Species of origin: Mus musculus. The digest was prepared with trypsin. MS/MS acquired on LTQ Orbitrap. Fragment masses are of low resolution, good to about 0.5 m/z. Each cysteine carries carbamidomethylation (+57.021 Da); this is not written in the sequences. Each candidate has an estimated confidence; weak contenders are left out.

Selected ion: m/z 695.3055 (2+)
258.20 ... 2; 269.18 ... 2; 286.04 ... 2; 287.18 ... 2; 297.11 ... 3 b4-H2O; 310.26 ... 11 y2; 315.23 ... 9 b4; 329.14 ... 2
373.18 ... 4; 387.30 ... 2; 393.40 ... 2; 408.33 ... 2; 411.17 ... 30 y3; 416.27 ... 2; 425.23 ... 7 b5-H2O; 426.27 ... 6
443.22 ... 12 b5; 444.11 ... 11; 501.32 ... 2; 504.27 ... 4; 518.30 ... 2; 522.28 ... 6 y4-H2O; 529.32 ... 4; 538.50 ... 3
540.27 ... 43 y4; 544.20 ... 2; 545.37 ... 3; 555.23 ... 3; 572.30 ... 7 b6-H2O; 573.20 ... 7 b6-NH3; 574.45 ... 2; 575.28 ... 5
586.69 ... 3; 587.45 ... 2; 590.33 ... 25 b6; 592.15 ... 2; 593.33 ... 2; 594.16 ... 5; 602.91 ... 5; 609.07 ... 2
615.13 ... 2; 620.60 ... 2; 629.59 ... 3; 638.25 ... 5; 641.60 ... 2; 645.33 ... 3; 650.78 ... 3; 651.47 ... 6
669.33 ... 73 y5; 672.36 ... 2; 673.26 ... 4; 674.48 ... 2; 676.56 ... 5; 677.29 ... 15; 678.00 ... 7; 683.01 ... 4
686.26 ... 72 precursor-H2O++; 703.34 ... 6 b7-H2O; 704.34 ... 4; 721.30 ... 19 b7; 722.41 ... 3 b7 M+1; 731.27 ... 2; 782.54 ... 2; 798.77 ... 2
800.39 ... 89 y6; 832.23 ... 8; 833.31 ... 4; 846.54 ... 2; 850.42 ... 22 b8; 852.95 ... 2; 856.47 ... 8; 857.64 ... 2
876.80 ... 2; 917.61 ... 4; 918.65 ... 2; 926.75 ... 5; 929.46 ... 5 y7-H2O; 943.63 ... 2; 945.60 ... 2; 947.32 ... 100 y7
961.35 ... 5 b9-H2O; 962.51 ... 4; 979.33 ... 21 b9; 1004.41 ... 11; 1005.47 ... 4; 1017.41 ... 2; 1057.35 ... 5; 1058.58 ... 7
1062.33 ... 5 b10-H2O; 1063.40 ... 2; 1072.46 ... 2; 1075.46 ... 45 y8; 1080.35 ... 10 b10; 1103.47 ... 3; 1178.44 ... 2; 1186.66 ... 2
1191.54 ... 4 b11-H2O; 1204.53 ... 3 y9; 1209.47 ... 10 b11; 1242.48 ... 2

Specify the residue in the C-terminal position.
Residue: arginine (R).

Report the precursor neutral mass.
In daltons, 1388.596, from (m/z − 1.00728) × 2.

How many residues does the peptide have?
The peptide has 12 residues.

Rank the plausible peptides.
GGAEQFMEETER(+6.02) (0.99)

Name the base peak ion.
m/z 947.32 = y7; the last 7 residues (FMEETER), charge 1+.

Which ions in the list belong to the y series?
y2, y3, y4, y5, y6, y7, y8 and y9.